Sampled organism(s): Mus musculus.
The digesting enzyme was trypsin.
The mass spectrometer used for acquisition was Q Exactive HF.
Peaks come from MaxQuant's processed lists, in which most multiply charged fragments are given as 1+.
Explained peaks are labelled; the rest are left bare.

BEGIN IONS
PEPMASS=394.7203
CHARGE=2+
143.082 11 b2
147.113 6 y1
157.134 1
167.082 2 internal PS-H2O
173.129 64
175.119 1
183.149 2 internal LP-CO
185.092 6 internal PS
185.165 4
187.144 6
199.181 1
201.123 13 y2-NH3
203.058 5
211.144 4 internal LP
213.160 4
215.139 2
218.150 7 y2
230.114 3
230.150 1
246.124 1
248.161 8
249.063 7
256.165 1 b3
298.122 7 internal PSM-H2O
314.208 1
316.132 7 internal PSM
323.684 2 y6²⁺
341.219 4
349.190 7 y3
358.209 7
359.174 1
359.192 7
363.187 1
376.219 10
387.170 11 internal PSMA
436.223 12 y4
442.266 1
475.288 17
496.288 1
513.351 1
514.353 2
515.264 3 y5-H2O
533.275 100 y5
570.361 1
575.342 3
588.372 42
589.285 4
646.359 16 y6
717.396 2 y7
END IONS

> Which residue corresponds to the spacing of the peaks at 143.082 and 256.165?
The observed gap, 113.083, agrees with the residue mass of leucine or isoleucine (L/I), 113.084.

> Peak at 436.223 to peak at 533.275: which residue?
The distance between the peaks is 97.052, which fits the residue mass of proline (P), 97.053.

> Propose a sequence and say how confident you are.
AALPSMAK, 99%

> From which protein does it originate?
BC094435 protein (BC094435, Q0VGN5), residues 39 to 46; number of other genes with the same peptide: 1.

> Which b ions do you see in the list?
b2 and b3.

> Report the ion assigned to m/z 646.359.
Assignment for m/z 646.359: y6, i.e. the last 6 residues (LPSMAK), charge 1+.